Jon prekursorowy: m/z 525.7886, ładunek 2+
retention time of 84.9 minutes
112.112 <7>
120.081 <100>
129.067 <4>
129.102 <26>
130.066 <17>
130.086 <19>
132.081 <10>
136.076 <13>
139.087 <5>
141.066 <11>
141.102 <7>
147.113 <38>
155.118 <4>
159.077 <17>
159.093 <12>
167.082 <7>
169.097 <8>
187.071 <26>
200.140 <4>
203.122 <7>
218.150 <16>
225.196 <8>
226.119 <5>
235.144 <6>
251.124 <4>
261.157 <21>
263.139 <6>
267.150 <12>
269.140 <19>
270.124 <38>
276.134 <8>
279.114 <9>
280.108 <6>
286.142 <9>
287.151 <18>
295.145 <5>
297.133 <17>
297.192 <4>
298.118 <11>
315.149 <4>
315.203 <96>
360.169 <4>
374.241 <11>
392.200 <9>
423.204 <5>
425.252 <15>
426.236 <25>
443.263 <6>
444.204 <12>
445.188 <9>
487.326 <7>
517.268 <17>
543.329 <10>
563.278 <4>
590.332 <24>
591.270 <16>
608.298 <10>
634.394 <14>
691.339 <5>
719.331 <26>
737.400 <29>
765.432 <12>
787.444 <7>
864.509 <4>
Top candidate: GEVMFLINK (near certain)
PTMs: none
Formula: C48H79N11O13S
Calculated monoisotopic mass: 1049.5580 Da
Precursor mass error: +4.5 ppm
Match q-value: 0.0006
Precursor neutral mass: 1049.563 Da
Interpreted peaks:
imm F	120.081
y(1)-H2O	129.102
y(1)-NH3	130.086
y(1)	147.113
a(2)	159.077
b(2)	187.071
y(2)	261.157
b(3)	286.142
y(3)	374.241
internal MFL	392.200
y(4)	487.326
precursor-NH3 2+	517.268
y(5)	634.394
y(6)	765.432
y(7)	864.509

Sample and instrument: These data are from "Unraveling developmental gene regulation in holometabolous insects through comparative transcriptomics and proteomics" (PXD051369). In terms of species, the sample is from Bombyx mori. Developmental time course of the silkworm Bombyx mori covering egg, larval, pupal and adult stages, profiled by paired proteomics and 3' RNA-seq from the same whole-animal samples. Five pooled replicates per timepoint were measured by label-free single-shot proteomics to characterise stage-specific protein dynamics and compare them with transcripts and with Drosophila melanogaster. Conditions of this sample: material: whole animal; time: pupa, day 3 post-pupation; stage: pupa. The digest was prepared with trypsin. Fragmentation by HCD; spectra measured on Orbitrap Exploris 480.